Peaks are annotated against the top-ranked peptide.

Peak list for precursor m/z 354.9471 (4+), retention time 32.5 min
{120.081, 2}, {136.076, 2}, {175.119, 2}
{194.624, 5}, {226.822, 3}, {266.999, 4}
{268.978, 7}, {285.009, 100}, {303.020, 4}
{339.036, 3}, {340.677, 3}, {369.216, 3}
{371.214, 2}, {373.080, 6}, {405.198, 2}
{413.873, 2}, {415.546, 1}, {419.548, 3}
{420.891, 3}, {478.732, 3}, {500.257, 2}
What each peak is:
175.119 → y1
194.624 → y3++
340.677 → y5++
405.198 → y6++
478.732 → y7++
369.216 → b3++
371.214 → y3-NH3
500.257 → y4-NH3
120.081 → imm F
136.076 → imm Y
Peptide call: (tmtpro)-RFEYEGRR
Confidence: 99%
Lower-ranked matches: none
Formula: C56[13C]7H98N18[15N]2O17
Calculated monoisotopic mass: 1415.7594 Da
Cleavages seen: 5 of 7
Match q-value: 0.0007
Measured neutral mass: 1415.759 Da
Order not fixed by the main ion series: Y4-E5, G6-R7

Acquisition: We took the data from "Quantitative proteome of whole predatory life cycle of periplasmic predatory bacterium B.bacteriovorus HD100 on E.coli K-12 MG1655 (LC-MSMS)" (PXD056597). Derived from Bdellovibrio bacteriovorus HD100. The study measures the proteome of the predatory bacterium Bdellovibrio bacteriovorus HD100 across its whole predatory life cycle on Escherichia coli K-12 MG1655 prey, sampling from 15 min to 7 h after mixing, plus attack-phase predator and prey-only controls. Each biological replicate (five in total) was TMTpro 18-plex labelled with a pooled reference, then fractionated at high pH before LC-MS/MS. Conditions of this sample: strain: HD100 and K-12 MG1655; material: cell pellet; genotype: wild type; medium: Ca/HEPES buffer. The protein sample was treated with trypsin for digestion. Instrument for these spectra: Orbitrap Fusion Lumos.